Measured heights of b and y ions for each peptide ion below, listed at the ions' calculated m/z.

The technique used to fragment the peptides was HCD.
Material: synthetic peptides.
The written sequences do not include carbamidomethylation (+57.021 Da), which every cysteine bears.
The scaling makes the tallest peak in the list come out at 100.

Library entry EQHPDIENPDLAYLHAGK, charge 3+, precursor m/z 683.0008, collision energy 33
147.113 7 y1
204.134 15 y2
258.108 4 b2
275.171 35 y3
344.692 7 y6 2+
380.211 6 y7 2+
395.167 66 b3
412.230 68 y4
425.190 2 b7 2+
436.753 6 y8 2+
482.212 10 b8 2+
525.314 41 y5
542.793 36 y10 2+
588.252 9 b10 2+
607.247 22 b5
644.794 3 b11 2+
688.378 72 y6
720.331 30 b6
759.415 100 y7
826.918 5 y15 2+
849.374 49 b7
872.499 56 y8
895.447 2 y16 2+
963.417 78 b8
987.526 31 y9
1084.579 36 y10
1175.496 25 b10
1198.621 5 y11
1359.618 2 b12

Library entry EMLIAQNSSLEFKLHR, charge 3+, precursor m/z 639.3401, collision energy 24
175.119 2 y1
261.090 12 b2
312.178 1 y2
350.716 1 y5 2+
374.174 10 b3
425.262 1 y3
471.780 1 y7 2+
487.258 2 b4
515.296 4 y8 2+
558.812 2 y9 2+
615.833 13 y10 2+
679.862 23 y11 2+
700.425 1 y5
715.381 100 y12 2+
771.923 38 y13 2+
828.465 24 y14 2+
829.468 7 y6
1029.584 1 y8
1230.659 1 y10

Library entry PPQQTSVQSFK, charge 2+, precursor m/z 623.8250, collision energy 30
147.113 32 y1
195.113 8 b2
294.181 22 y2
323.171 8 b3
381.213 22 y3
451.230 6 b4
509.272 11 y4
526.772 4 y9 2+
552.278 21 b5
575.299 100 y10 2+
639.310 5 b6
695.372 5 y6
738.378 22 b7
796.420 11 y7
866.437 12 b8
924.479 15 y8
953.469 10 b9
1052.537 7 y9
1100.537 6 b10
1149.590 12 y10

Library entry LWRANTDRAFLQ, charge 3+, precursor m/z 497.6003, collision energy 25
147.076 31 y1
228.640 1 b3 2+
260.160 5 y2
264.158 1 b4 2+
300.171 1 b2
321.180 1 b5 2+
371.703 1 b6 2+
407.229 1 y3
425.725 1 y7 2+
429.217 1 b7 2+
456.272 1 b3
478.266 1 y4
507.267 2 b8 2+
527.309 1 b4
542.786 4 b9 2+
596.315 6 y10 2+
616.320 57 b10 2+
634.367 1 y5
641.352 1 b5
672.862 100 b11 2+
689.355 14 y11 2+
742.399 1 b6
749.394 1 y6
850.442 1 y7
857.426 1 b7
1035.522 1 y9